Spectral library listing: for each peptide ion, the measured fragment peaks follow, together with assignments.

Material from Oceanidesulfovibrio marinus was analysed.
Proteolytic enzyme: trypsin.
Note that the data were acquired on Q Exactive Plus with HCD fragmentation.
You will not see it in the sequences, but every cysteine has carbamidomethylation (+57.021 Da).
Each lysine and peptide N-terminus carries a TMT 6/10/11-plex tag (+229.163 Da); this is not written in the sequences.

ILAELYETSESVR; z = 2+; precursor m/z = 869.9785
110.071 66
120.081 96
136.075 148 imm Y
156.077 58
158.092 65 y1-17
173.149 48
175.119 593 y1
175.156 43
176.159 64
188.159 49
217.487 42
217.612 60
217.626 46
226.118 49
230.170 999 whole tag
248.180 65
288.203 48
300.118 42
306.159 44
315.259 336 a1
343.253 663 b1
344.192 41 y3-17
361.218 209 y3
376.275 165
412.311 168
440.306 398
456.337 362 b2
466.786 43
473.327 154
489.359 49
527.375 223 b3
560.395 43
652.386 159
656.418 245 b4
672.413 51
678.341 135 y6
769.502 216 b5
771.478 63
807.382 63 y7
830.488 59
842.521 126
847.964 54
860.970 147 prec-18^2+
910.471 42
932.562 89 b6
959.527 47
970.447 113 y8
1024.513 110
1061.611 111 b7
1083.536 113 y9
1083.678 56
1084.692 77
1088.573 164
1212.571 105 y10
1283.613 187 y11
1300.652 279
1396.695 301 y12
1509.782 59
1510.788 109
1564.797 42
1565.810 53
1580.814 77
1581.821 270
1582.822 288
Confidence in the match: 0.99

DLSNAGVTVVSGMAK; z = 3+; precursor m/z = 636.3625
101.071 50
104.053 92 imm M
110.071 61
120.081 57
136.076 208
159.092 79
159.101 43
173.128 41
175.119 55
183.112 52
186.087 89
201.123 57
220.539 42
230.170 304 whole tag
240.134 93
244.129 73 int(VSG)
248.180 63
258.090 57
343.254 49
365.699 72
371.174 53
376.275 999 y1
386.215 55
386.695 47
393.232 44
394.210 79
395.701 95
424.212 77
443.745 68
447.312 222 y2
456.339 41
465.734 50
476.751 48
480.773 49
485.263 300
489.358 46
494.268 159
514.319 49
523.760 183
534.797 145
537.315 68
539.338 99
546.383 51
549.325 57
572.834 117
578.352 94 y3
581.346 79
603.878 544
614.402 137
618.383 71
622.866 87
641.346 51 b4-18
659.352 175 b4
722.405 279 y5
727.491 120
730.393 89 b5
746.340 42
787.413 192 b6
790.395 82
821.473 112 y6
886.483 83 b7
969.520 117 b8-18
987.529 61 b8
1046.513 86
Confidence in the match: 0.99

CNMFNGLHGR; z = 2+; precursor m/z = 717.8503
110.072 146 imm H
112.087 25 imm R-17
136.076 13
157.108 15 y1-18
175.119 129 y1
175.156 15
176.159 17
220.989 35
230.170 147 whole tag
232.140 47 y2
248.180 32
261.053 24
272.171 19
273.212 15
301.207 37
352.172 33 y3-17
362.205 17 a1
369.198 32 y3
376.275 33
390.200 38 b1
416.234 62
429.265 15
473.328 22
477.211 15
504.245 26 b2
539.305 19 y5
602.285 25 b8^2+
630.793 17 b9^2+
635.280 21 b3
639.306 16
647.319 14
653.418 30
655.351 20
656.323 32
676.360 28
676.855 53
684.867 86
685.367 999
685.799 15
687.344 17
687.834 48
700.332 15
700.456 19
708.358 38
708.846 76 prec-18^2+
709.337 180 prec-17^2+
731.431 14
753.381 17
782.350 15 b4
800.413 15 y7
889.437 21
896.393 14 b5
953.414 29 b6
954.503 15
1038.505 16 a7
1045.494 31 y9
1066.501 43 b7
1205.530 17
1211.590 17
1213.602 13
1260.566 15 b9
1276.575 58
1277.568 73
1280.573 44
Confidence in the match: 0.99

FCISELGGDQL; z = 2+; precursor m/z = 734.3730
101.071 149 imm Q
102.055 70 imm E
110.071 65
115.050 68 int(GG)
120.081 53 imm F
132.102 67 y1
133.061 132
145.061 44 int(GD-28)
158.092 60
171.113 64 int(LG)
173.055 195 int(GD)
175.119 37
190.082 38
197.128 141
199.071 91 int(SE-18)
217.082 48 int(SE)
220.284 37
225.123 37
226.082 81
228.134 50 int(LGG)
230.077 310 int(GGD)
230.170 225 whole tag
242.150 351 y2-18
243.134 425 y2-17
244.092 300 int(DQ)
247.103 124
260.160 146 y2
283.103 41
298.139 129
301.114 88 int(GDQ)
311.682 51
317.201 37
340.124 56
341.108 46
343.161 161 int(LGGD)
349.243 42 a1
351.165 51
358.135 172 int(GGDQ)
358.160 170 y3-17
360.190 133
369.173 34
376.275 135
377.238 160 b1
424.711 81
426.197 65
454.192 60
471.219 78 y5-18
472.202 45 y5-17
489.231 35 y5
489.358 60
537.268 241 b2
622.357 117 a3
650.352 371 b3
719.372 83 b4-18
737.383 245 b4
838.433 130 a5
848.416 119 b5-18
866.427 999 b5
951.517 76 a6
979.511 390 b6
1036.532 229 b7
1090.490 37
1093.553 125 b8
1208.582 216 b9
Confidence in the match: 0.99

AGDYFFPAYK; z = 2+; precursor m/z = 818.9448
110.072 130
120.081 81 imm F
136.076 100 imm Y
156.077 233
173.150 42
175.118 37
175.156 42
176.159 58
188.160 45
204.729 32
217.134 39 int(FP-28)
220.404 49
220.417 30
227.114 90
230.170 757 whole tag
245.128 37 int(FP)
248.180 34
273.212 102 a1
297.682 131
301.207 196 b1
343.254 36
358.228 83 b2
376.239 38
376.275 444 y1
379.213 121
401.270 30
435.756 55
457.296 29
473.255 999 b3
505.318 31
539.339 234 y2
542.803 108
548.778 44
550.305 36
592.330 31
594.357 56
608.324 32 a4
610.376 59 y3
616.809 42
636.318 231 b4
649.347 54
707.429 867 y4
723.391 38
755.393 115 a5
783.388 344 b5
786.972 131
809.937 65 prec-18^2+
844.416 31
854.497 233 y5
902.459 122 a6
930.455 400 b6
1001.568 99 y6
1008.993 82
1065.536 30
1096.554 135
1098.545 80 b8
1164.629 238 y7
1232.608 38
1261.609 67 b9
1279.629 46
1336.678 66 y9
1407.713 43
1478.747 106
1479.753 238
Confidence in the match: 0.99